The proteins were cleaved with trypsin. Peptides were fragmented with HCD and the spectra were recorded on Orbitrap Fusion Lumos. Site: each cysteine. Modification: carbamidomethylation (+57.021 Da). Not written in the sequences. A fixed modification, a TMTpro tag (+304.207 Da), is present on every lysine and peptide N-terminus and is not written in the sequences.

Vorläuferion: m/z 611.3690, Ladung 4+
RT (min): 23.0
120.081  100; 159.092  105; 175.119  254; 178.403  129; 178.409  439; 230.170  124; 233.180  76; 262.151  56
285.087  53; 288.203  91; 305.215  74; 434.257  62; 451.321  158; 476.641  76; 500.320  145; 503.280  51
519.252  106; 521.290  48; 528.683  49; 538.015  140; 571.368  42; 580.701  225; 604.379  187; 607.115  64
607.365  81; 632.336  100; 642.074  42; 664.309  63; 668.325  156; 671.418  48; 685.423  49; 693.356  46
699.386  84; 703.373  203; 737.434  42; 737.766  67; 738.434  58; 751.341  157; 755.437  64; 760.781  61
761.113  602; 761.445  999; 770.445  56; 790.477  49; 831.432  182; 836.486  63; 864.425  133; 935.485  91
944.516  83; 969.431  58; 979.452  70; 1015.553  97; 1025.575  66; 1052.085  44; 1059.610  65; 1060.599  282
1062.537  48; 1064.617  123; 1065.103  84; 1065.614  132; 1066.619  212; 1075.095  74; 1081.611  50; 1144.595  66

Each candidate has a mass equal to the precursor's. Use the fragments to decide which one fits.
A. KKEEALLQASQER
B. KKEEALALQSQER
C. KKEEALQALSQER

Select C (KKEEALQALSQER).

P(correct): 99%
Labelled peaks:
  175.119 y1
  519.252 y4
  632.336 y5
  703.373 y6
  831.432 y7
  944.516 y8
  1015.553 y9
  1144.595 y10
  476.641 b4^3
  500.320 b5^3
  538.015 b6^3
  580.701 b7^3
  604.379 b8^3
  642.074 b9^3
  607.115 precursor-NH3^4
  305.215 tag ion
  607.365 precursor-NH3^4+i